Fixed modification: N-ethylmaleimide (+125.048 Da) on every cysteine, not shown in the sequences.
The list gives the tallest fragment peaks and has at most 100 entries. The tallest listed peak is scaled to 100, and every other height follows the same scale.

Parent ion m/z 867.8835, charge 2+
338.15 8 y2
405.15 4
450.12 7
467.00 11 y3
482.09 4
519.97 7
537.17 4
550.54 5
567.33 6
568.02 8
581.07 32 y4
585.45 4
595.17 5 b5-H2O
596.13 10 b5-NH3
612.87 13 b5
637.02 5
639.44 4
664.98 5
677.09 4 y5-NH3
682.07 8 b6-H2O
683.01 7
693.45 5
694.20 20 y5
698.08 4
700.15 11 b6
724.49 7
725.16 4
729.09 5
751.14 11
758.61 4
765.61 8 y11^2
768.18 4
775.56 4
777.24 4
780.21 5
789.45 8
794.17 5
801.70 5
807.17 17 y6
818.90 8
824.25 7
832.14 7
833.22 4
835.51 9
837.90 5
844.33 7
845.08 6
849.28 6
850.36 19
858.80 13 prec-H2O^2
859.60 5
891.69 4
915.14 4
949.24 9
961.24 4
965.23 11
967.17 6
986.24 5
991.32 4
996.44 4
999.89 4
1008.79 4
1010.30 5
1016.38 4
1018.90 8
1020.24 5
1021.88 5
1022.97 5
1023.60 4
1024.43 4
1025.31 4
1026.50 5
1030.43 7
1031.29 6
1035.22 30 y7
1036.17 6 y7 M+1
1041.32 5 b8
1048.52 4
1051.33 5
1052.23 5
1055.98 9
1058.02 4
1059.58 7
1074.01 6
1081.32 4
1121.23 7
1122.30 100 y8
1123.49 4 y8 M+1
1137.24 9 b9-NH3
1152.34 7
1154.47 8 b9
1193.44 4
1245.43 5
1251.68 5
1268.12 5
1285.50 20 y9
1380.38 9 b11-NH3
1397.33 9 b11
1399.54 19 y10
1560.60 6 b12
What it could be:
#1 FGMNYSCLLNEYR, near certain
Formula: C77H111N19O23S2
Calculated monoisotopic mass: 1733.7542 Da
Intensity explained: 47%
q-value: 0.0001
Residues whose order the peaks leave open: F1-G2

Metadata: Proteolysis was carried out with trypsin. The spectra come from Orbitrap Fusion Lumos, and fragmentation was by CID. Expect fragment mass errors of up to 0.5 m/z.